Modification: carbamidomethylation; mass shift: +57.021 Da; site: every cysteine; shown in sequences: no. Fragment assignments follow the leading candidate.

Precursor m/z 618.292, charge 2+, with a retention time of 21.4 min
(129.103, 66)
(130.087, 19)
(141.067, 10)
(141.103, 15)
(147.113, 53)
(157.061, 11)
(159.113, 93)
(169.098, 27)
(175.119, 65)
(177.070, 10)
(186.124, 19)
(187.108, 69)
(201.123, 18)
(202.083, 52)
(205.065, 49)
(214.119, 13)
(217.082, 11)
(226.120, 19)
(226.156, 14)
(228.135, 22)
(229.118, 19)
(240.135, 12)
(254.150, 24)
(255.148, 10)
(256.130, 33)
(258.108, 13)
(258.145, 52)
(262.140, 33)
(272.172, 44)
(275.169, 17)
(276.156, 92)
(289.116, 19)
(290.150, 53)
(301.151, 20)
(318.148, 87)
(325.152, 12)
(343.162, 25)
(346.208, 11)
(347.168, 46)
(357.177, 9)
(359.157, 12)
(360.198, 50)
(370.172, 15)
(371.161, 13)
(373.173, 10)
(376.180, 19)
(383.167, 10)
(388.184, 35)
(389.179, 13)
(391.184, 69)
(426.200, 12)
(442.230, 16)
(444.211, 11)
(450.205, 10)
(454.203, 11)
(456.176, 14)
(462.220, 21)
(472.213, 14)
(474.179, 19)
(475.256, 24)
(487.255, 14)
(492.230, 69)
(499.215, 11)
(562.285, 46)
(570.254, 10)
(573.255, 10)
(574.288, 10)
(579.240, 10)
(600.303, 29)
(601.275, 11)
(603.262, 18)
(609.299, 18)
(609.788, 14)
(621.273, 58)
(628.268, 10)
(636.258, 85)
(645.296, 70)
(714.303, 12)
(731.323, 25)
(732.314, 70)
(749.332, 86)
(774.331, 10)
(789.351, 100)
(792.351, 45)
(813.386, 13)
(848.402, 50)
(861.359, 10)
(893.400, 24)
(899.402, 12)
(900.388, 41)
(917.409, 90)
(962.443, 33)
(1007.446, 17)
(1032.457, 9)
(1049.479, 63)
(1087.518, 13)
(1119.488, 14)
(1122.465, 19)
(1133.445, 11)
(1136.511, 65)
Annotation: {"147.113": "y1 +K", "276.156": "y2 +E", "391.184": "y3 +N[Deamidated]", "492.230": "y4 +T", "621.273": "y5 +E", "749.332": "y6 +Q", "848.402": "y7 +V", "962.443": "y8 +N", "1049.479": "y9 +S", "1136.511": "y10 +S", "187.108": "b2 +VS", "388.184": "b4 +SN", "487.255": "b5 +V", "129.103": "y1-H2O", "130.087": "y1-NH3", "258.145": "y2-H2O", "373.173": "y3-H2O", "603.262": "y5-H2O", "731.323": "y6-H2O", "1032.457": "y9-NH3", "1119.488": "y10-NH3", "169.098": "b2-H2O", "256.130": "b3-H2O", "370.172": "b4-H2O", "371.161": "b4-NH3", "159.113": "a2", "289.116": "int(SSN)", "301.151": "int(SNV)", "357.177": "int(VQE)", "359.157": "int(QET)"}
Call: VSSNVQETN[Deamidated]EK 0.99
PTMs: deamidation on N9
Share of listed intensity explained: 40%

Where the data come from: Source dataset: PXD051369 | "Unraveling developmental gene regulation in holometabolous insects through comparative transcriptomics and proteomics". The specimen is from Bombyx mori. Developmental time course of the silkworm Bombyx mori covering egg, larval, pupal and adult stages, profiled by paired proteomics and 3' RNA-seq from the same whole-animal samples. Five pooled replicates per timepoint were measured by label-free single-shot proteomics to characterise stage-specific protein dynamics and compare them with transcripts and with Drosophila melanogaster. The sample: material: whole animal; time: pupa, day 3 post-pupation; stage: pupa. For digestion, trypsin was used. Instrument used: Orbitrap Exploris 480. Fragmentation used: HCD.